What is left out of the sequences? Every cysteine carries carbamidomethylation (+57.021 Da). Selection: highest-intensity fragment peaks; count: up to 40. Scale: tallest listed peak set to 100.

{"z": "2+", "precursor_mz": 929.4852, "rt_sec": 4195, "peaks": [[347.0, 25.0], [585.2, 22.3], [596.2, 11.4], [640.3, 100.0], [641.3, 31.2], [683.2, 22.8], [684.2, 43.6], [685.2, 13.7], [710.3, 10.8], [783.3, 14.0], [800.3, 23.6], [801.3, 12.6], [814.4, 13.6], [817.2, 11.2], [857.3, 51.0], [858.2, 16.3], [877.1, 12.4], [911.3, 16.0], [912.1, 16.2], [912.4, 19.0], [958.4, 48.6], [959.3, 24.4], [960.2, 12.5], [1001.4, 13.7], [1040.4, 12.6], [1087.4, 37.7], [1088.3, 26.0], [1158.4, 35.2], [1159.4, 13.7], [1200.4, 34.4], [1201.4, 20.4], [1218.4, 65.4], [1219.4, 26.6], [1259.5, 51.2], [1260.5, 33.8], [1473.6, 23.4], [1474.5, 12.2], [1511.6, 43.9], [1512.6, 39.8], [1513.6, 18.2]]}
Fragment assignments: y3 +TVK (347.0), y6 +PPV (640.3), y7 +C (800.3), y8 +G (857.3), y9 +T (958.4), y10 +E (1087.4), y11 +A (1158.4), y12 +T (1259.5), y14 +DV (1473.6), b10 (1001.4), b12 +GC (1218.4), b15 +PPV (1511.6), y7-NH3 (783.3), b11-H2O (1040.4), b12-H2O (1200.4), y6 13C (641.3), y7 13C (801.3), y8 13C (858.2), y9 13C (959.3), y10 13C (1088.3), y11 13C (1159.4), b12-H2O 13C (1201.4), b12 13C (1219.4), y12 13C (1260.5), y14 13C (1474.5), b15 13C (1512.6)
Possible peptides:
1. TLGIDVTAETGCPPVTVK	high
Mods: only the fixed ones
Intensity explained: 77%
Cleavages seen: 9 of 17
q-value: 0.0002
Protein: 3-phosphoshikimate 1-carboxyvinyltransferase (aroA, B5ZS37)
Protein positions: 136-153

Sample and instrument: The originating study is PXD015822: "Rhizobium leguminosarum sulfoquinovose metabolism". This sample is of Rhizobium cf. leguminosarum origin. Experimental condition: material: whole cell lysate; treatment: sulfoquinovose. Protease: trypsin. Acquisition details: instrument LTQ Orbitrap Elite, fragmentation CID. Fragment tolerance: 0.5 m/z.